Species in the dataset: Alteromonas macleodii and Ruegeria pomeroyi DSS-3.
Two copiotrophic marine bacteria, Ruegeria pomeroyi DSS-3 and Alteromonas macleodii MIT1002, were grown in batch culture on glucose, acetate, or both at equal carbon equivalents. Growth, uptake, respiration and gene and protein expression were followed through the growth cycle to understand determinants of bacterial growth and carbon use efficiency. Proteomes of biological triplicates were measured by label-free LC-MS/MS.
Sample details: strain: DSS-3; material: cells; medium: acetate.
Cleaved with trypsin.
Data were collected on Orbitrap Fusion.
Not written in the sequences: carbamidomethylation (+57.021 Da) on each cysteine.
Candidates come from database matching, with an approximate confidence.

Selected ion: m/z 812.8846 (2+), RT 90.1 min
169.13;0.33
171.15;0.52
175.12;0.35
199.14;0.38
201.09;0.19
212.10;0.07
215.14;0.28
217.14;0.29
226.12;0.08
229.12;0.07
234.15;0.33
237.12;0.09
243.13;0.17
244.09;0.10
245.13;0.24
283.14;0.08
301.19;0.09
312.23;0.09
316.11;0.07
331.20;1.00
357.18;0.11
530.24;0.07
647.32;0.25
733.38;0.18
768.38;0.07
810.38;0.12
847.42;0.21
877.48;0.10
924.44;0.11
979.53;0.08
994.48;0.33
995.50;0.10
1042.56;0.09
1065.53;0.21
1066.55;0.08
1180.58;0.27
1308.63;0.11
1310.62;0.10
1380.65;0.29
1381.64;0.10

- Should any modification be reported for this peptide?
  No, there is none to report.

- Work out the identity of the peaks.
  - y1, 175.12
- a2, 217.14
- b2, 245.13
- internal AED, 316.11
- y7, 733.38
- y8, 847.42
- y9, 994.48
- y10, 1065.53
- y11, 1180.58
- y13, 1380.65

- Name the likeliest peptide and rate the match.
  LMAEDAFNSASLAER (prob. 0.99)
Likely interfering peptide: VVLLEGHEMGGDCLNYGCVPSK (3+), giving b2 199.14, y2 234.15, b3 312.23, y3 331.20, y6 647.32, y7 810.38